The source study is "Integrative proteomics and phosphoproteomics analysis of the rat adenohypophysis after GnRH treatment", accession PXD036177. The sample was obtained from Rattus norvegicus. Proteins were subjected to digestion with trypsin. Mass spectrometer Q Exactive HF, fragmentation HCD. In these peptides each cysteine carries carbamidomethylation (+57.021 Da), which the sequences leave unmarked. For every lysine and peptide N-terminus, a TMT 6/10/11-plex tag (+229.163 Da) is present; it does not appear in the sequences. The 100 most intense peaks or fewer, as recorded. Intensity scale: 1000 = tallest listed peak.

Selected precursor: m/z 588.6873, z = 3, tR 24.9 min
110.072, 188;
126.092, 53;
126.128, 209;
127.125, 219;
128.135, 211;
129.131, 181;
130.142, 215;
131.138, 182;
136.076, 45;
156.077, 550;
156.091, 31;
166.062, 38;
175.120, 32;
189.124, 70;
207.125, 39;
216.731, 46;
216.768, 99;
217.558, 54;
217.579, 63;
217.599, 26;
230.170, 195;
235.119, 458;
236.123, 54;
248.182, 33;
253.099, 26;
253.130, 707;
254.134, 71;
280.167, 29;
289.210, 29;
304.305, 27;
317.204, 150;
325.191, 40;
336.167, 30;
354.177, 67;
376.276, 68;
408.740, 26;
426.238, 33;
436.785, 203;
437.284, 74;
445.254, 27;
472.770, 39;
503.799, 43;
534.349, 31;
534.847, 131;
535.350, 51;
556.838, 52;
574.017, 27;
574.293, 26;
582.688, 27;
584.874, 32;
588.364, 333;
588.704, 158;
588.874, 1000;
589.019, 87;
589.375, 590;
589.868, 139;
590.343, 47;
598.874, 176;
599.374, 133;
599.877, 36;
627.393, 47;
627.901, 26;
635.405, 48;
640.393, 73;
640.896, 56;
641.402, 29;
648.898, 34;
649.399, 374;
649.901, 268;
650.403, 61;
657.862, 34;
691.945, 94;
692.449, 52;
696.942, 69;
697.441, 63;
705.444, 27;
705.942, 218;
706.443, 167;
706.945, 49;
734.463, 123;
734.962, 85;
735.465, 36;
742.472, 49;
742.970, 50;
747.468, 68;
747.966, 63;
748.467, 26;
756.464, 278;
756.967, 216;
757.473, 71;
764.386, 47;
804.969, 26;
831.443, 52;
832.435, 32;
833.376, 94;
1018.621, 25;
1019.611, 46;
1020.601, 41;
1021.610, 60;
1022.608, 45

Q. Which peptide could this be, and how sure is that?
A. SPTKPVQTITPH
ID confidence: 0.99

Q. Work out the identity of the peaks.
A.
m/z 156.077: y1
m/z 253.130: y2
m/z 354.177: y3
m/z 317.204: b1
m/z 436.785: b4^2
m/z 534.847: b6^2
m/z 598.874: b7^2
m/z 649.399: b8^2
m/z 705.942: b9^2
m/z 756.464: b10^2
m/z 235.119: y2-H2O
m/z 336.167: y3-H2O
m/z 640.393: b8-H2O^2
m/z 696.942: b9-H2O^2
m/z 289.210: a1
m/z 582.688: parent-H2O^3
m/z 426.238: int PVQT
m/z 110.072: H immonium
m/z 230.170: cleaved tag
m/z 126.128: reporter
m/z 127.125: reporter
m/z 128.135: reporter
m/z 129.131: reporter
m/z 130.142: reporter
m/z 131.138: reporter
m/z 236.123: y2-H2O M+1
m/z 254.134: y2 M+1
m/z 437.284: b4^2 M+1
m/z 535.350: b6^2 M+1
m/z 599.374: b7^2 M+1
m/z 599.877: b7^2 M+2
m/z 640.896: b8-H2O^2 M+1
m/z 641.402: b8-H2O^2 M+2
m/z 649.901: b8^2 M+1
m/z 650.403: b8^2 M+2
m/z 697.441: b9-H2O^2 M+1
m/z 706.443: b9^2 M+1
m/z 706.945: b9^2 M+2
m/z 756.967: b10^2 M+1
m/z 757.473: b10^2 M+2

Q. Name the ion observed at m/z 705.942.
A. The annotation at m/z 705.942 is b9^2, which stands for the first 9 residues (SPTKPVQTI), charge 2+.

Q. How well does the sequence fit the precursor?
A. Theoretical m/z 588.6855; mass error +3.0 ppm.

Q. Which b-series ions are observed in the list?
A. b1, b4, b6, b7, b8, b9 and b10.

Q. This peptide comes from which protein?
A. Syntaxin-binding protein 5 (Stxbp5, Q9WU70), residues 269 to 280.